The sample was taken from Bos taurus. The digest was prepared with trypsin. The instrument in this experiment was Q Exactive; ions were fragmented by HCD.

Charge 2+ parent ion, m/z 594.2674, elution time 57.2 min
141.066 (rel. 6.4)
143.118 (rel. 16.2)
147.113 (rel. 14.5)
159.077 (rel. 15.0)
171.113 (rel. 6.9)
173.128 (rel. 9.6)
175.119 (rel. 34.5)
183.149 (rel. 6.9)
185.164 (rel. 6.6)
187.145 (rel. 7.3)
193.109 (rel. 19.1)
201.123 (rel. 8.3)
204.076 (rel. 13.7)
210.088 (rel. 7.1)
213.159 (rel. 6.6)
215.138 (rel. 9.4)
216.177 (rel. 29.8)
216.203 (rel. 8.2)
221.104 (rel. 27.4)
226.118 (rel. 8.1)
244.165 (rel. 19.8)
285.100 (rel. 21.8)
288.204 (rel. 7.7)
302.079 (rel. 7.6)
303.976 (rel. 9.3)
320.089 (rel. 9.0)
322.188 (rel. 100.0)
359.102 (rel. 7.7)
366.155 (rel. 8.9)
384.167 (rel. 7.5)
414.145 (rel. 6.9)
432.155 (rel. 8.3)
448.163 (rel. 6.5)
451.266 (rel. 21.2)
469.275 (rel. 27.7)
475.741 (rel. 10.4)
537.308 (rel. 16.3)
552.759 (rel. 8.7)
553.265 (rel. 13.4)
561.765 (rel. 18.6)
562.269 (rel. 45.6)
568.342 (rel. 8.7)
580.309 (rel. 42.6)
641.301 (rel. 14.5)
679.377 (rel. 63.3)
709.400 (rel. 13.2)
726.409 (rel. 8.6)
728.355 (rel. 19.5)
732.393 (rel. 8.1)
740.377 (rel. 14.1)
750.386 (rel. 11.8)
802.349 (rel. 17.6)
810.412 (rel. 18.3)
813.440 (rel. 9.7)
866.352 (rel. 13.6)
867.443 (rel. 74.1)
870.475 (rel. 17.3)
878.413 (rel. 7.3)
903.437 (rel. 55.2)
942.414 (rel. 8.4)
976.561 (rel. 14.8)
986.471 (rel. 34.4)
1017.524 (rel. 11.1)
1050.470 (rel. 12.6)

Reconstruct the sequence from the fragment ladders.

In neutral form, the 2+ precursor at m/z 594.2674 has a mass of 1186.520 Da.

Stepping through the y ions from the C-terminus, beginning from water plus a proton (19.018):
y1 175.119: +156.101 = R
y2 322.188: +147.069 = F
y ion 641.301: +319.113 = residues left unassigned
y ion 740.377: +99.076 = V
y ion 903.437: +163.060 = Y
y ion 1050.470: +147.033 = M(+15.99)
Beyond the last y ion, up to the whole peptide (MH+): 137.06 = H

b ladder as read from the N-terminus, with a proton (1.007) as the base:
b2 285.100: +284.093 = a gap, perhaps H + M(+15.99)
b3 448.163: +163.063 = Y
b ion 866.352: +418.189 = residues left unassigned
From the final b ion to the full peptide (MH+, water subtracted): 303.16 = a gap, perhaps F + R

Sequence with mass gaps: HM(ox)YV<319.113>FR.

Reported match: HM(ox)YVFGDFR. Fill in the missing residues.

FGD weighs 319.117, for the gap of 319.113.
The peptide's calculated mass is 1186.523 Da.

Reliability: 99%
Assignments: y1 175.119; b2-CH4SO 221.104; b2 285.100; y2 322.188; b3-CH4SO 384.167; b3 448.163; precursor-CH4SO++ 562.269; y5 641.301; y6 740.377; b7-CH4SO 802.349; b7 866.352; y7 903.437; y8-CH4SO 986.471; y8 1050.470
Likely also present: DGM(ox)GMVEYLR, charge 2, m/z 593.77; its peaks: y2 288.204; b3 320.089; y3 451.266; y4 580.309; y5 679.377; y6 810.412; y7 867.443